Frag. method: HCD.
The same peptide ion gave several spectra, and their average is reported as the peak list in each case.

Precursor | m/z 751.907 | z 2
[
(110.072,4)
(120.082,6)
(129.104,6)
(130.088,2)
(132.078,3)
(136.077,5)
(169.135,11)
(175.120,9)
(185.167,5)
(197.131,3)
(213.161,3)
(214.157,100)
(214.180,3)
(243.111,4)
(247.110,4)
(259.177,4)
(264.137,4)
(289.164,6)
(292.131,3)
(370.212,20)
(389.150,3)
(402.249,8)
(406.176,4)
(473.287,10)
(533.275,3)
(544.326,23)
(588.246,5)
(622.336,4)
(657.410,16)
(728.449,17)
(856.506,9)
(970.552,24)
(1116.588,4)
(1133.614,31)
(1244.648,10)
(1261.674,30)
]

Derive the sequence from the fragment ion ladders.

With m/z 751.907 and charge 2+, the precursor has a neutral mass of 1501.799 Da.

From a start of water plus a proton (19.018), the y ions read from the C-terminal end:
y1 175.120: +156.102 = R
y2 289.164: +114.044 = N
y3 402.249: +113.085 = L/I
y4 473.287: +71.038 = A
y5 544.326: +71.039 = A
y6 657.410: +113.084 = L/I
y7 728.449: +71.039 = A
y8 856.506: +128.057 = Q
y9 970.552: +114.046 = N
y10 1133.614: +163.062 = Y
y11 1261.674: +128.060 = Q
Gap between the last y ion and the whole peptide (MH+): 241.13 = a mass that would fit L/I + Q

Start at 1.007 (a proton) and follow the b series from the N-terminus:
b? 370.212: +369.205 = an open gap
b? 533.275: +163.063 = Y

Reading, N- to C-terminus: <gap 241.13>QYNQALAALNR (unresolved stretches are given as masses). Any L could be I.

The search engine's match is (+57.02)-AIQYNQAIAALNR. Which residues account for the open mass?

241.13 Da is (+57.02)-AI, whose residues add up to 241.143.
Peptide mass: 1501.800 Da (calculated).

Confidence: very high
Assignments: 175.12 y1 +R | 289.16 y2 +N | 402.25 y3 +L | 473.29 y4 +A | 544.33 y5 +A | 657.41 y6 +I | 728.45 y7 +A | 856.51 y8 +Q | 970.55 y9 +N | 1133.61 y10 +Y | 1261.67 y11 +Q | 370.21 b3 +(+57.02)-AIQ | 533.28 b4 +Y | 1116.59 y10-NH3 | 1244.65 y11-NH3 | 214.16 a2 | 243.11 int NQ | 264.14 int QY-CO | 292.13 int QY | 406.18 int QYN | 136.08 imm Y